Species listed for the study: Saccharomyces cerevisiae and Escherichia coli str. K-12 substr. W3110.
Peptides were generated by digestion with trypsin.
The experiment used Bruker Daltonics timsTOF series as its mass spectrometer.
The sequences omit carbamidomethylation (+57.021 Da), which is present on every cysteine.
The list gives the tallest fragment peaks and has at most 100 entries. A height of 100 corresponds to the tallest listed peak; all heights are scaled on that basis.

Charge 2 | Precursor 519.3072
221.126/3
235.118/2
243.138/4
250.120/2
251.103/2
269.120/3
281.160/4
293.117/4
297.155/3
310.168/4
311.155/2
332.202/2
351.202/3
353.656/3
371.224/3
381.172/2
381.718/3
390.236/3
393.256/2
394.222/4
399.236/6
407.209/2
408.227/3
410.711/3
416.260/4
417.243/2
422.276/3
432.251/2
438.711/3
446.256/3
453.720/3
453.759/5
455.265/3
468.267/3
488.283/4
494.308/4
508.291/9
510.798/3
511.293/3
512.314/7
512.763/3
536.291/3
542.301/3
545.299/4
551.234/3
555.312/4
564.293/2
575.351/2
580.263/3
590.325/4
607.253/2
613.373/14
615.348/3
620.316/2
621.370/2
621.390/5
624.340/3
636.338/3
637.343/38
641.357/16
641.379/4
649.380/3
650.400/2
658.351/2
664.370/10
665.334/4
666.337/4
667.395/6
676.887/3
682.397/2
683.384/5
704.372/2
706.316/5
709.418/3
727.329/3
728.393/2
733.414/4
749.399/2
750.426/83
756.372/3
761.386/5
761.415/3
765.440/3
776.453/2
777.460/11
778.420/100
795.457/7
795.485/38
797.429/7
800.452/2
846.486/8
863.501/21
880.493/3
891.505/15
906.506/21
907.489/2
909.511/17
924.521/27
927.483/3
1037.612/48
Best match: IEIREHLK
Est. probability: 99%
Modified residues: none
Monoisotopic mass: 1036.6029 Da
Explained intensity: 55%
Bonds covered: 7 of 7
From protein: Pyruvate kinase I (pykF, P0AD62)
Position in protein: 201-208
Taxon: Escherichia coli
Precursor neutral mass: 1036.600 Da
Cleavage: one end was not made by the enzyme
Stretches of unproven order: none
Peak labels:
778.420  b6
750.426  a6
1037.612  precursor
795.485  y6
924.521  y7
906.506  y7-H2O
641.357  b5
891.505  b7
777.460  y6-H2O
508.291  y4-H2O
512.314  b4
399.236  internal-EIR
453.759  y7-H2O^2+
761.386  b6-NH3
243.138  b2
494.308  b4-H2O
446.256  b7^2+
536.291  internal-IREH
510.798  precursor-NH3^2+
624.340  b5-NH3
682.397  y5
907.489  y7-NH3